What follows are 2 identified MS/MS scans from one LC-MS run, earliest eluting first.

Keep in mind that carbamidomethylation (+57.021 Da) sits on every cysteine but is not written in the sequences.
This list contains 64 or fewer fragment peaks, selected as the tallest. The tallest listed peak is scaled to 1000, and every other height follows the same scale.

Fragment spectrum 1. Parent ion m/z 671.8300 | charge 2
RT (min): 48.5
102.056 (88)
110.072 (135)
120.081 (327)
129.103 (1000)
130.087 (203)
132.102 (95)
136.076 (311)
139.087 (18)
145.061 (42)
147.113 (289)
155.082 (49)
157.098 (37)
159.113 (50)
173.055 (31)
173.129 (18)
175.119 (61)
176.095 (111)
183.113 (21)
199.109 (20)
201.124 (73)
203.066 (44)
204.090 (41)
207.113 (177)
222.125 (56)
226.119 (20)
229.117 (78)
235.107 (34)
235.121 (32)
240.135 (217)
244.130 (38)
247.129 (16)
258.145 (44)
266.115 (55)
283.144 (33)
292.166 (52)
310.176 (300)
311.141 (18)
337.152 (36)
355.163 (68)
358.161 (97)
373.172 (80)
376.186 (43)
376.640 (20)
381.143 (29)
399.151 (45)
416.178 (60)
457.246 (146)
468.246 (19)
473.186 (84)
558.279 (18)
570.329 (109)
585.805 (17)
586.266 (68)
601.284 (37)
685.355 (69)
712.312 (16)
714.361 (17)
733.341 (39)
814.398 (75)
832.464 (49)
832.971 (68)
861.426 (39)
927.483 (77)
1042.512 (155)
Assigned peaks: 147.113 [y1]; 310.176 [y2]; 457.246 [y3]; 570.329 [y4]; 685.355 [y5]; 814.398 [y6]; 927.483 [y7]; 1042.512 [y8]; 585.805 [y9(2+)]; 173.055 [b1]; 416.178 [b3]; 129.103 [y1-18]; 130.087 [y1-17]; 292.166 [y2-18]; 283.144 [b2-18]; 399.151 [b3-17]; 145.061 [a1]; 358.161 [internal-DLE]; 376.186 [internal-DLF]; 473.186 [internal-DLED]; 102.056 [imm E]; 120.081 [imm F]; 136.076 [imm Y]
Best hit: [Carbamyl]-EKDLEDLFYK
Est. probability: 99%
Runners-up: none found

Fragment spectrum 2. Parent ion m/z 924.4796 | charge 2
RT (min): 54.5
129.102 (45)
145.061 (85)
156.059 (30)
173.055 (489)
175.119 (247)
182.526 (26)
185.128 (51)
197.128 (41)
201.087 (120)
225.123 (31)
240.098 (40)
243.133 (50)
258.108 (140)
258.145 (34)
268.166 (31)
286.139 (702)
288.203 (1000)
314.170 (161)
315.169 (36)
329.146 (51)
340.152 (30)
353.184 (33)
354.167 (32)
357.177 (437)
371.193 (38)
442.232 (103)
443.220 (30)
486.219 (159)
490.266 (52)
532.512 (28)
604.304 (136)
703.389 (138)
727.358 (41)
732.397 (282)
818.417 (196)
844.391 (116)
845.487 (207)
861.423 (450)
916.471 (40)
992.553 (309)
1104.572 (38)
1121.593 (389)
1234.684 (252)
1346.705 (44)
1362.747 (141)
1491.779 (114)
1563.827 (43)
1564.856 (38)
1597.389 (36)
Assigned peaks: 175.119 [y1]; 288.203 [y2]; 490.266 [y4]; 604.304 [y5]; 732.397 [y6]; 845.487 [y7]; 992.553 [y8]; 1121.593 [y9]; 1234.684 [y10]; 1362.747 [y11]; 1491.779 [y12]; 173.055 [b1]; 286.139 [b2]; 357.177 [b3]; 486.219 [b4]; 727.358 [b6]; 1104.572 [y9-17]; 145.061 [a1]; 258.145 [a2]; 185.128 [internal-LA]; 201.087 [internal-AE]; 225.123 [internal-LE-18]; 240.098 [internal-EQ-18]; 243.133 [internal-LE]; 258.108 [internal-EQ]; 314.170 [internal-LAE]; 329.146 [internal-AEQ]; 353.184 [internal-EQL-18]; 371.193 [internal-EQL]; 442.232 [internal-LAEQ]
Best hit: [Carbamyl]-ELAEQLEFIKNSDIR
Est. probability: 99%
Runners-up: none found

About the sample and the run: This one is from Homo sapiens. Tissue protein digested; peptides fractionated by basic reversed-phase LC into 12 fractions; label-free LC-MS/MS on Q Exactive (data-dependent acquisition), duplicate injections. Cleaved with trypsin. Fragmentation technique: HCD.